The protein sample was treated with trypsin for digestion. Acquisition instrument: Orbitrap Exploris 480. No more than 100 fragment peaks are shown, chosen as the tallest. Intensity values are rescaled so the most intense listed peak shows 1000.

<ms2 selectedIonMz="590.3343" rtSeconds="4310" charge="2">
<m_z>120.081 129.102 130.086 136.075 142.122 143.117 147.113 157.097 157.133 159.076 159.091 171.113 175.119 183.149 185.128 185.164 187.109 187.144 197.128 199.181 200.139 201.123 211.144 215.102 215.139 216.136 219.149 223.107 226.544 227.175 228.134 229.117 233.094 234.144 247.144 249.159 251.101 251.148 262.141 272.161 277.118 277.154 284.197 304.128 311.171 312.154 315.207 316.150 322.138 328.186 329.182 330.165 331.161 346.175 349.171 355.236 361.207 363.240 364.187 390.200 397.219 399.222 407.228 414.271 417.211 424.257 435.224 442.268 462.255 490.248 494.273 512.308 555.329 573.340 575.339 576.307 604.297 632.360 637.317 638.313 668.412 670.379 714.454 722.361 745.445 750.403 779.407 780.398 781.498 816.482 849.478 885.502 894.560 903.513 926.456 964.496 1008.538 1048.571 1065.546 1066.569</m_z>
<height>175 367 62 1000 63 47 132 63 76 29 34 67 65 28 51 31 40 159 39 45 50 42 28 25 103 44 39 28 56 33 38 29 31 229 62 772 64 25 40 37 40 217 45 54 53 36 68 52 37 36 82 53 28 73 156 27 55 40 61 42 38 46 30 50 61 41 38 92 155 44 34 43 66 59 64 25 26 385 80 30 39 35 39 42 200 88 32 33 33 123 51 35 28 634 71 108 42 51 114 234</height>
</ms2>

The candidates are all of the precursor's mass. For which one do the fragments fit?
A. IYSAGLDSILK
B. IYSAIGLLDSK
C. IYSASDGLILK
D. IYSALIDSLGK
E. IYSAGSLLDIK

Candidate B.

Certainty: 0.99
Matched peaks: y(1) at 147.11; y(2) at 234.14; y(3) at 349.17; y(4) at 462.26; y(5) at 575.34; y(6) at 632.36; y(7) at 745.45; y(8) at 816.48; y(9) at 903.51; y(10) at 1066.57; b(2) at 277.15; b(3) at 364.19; b(4) at 435.22; y(1)-H2O at 129.10; y(1)-NH3 at 130.09; y(2)-H2O at 216.14; y(3)-H2O at 331.16; y(9)-H2O at 885.50; y(10)-H2O at 1048.57; b(3)-H2O at 346.18; b(4)-H2O at 417.21; a(2) at 249.16; a(4) at 407.23; internal IG-CO at 143.12; internal AI-CO at 157.13; internal SA at 159.08; internal IG at 171.11; internal AI at 185.13; internal LL-CO at 199.18; internal LD-CO at 201.12; internal YS-CO at 223.11; internal LL at 227.18; internal LD at 229.12; internal YS-H2O at 233.09; internal YS at 251.10; internal SAI at 272.16; internal IGL at 284.20; internal YSA-H2O at 304.13; internal LDS at 316.15; internal YSA at 322.14; internal SAIG at 329.18; internal AIGL at 355.24; internal GLLD at 399.22; imm. Y at 136.08
Further peaks fit a co-eluting peptide: ITDVLFEVDK, 2+, precursor 589.82. Ions: b(2) at 215.14; y(2) at 262.14; b(3) at 330.17; y(3) at 361.21; y(4) at 490.25; y(5) at 637.32; y(6) at 750.40; y(8) at 964.50; y(9) at 1065.55